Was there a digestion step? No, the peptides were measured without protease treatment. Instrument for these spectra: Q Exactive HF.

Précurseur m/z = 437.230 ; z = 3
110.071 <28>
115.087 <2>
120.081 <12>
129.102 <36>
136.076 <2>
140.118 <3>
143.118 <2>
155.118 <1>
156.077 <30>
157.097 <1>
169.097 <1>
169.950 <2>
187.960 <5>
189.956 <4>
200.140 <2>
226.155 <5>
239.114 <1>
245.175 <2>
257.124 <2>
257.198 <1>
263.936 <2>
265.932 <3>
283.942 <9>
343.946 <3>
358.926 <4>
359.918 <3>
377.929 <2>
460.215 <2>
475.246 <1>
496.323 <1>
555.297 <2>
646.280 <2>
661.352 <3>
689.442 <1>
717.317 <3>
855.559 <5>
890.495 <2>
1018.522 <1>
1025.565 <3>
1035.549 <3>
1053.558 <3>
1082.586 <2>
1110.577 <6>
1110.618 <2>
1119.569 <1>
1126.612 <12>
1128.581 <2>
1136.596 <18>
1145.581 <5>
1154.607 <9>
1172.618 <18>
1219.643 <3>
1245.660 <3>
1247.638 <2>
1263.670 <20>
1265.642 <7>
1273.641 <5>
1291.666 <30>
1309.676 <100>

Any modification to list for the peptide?
No, none to report.

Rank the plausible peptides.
{"FGRSGRTKYTH": "99%"}

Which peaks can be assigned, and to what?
{"110.071": "imm H", "120.081": "imm F", "136.076": "imm Y", "156.077": "y1", "239.114": "y2-18", "257.124": "y2", "475.246": "y8^2", "661.352": "b6", "890.495": "b8", "1025.565": "a9", "1035.549": "b9-18", "1053.558": "b9", "1126.612": "a10", "1136.596": "b10-18", "1145.581": "y10-17", "1154.607": "b10", "1309.676": "prec"}

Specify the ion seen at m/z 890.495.
The peak at m/z 890.495 is b8: the first 8 residues (FGRSGRTK), charge 1+.

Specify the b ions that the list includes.
b6, b8, b9 and b10.

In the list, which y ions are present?
y1, y2 and y8.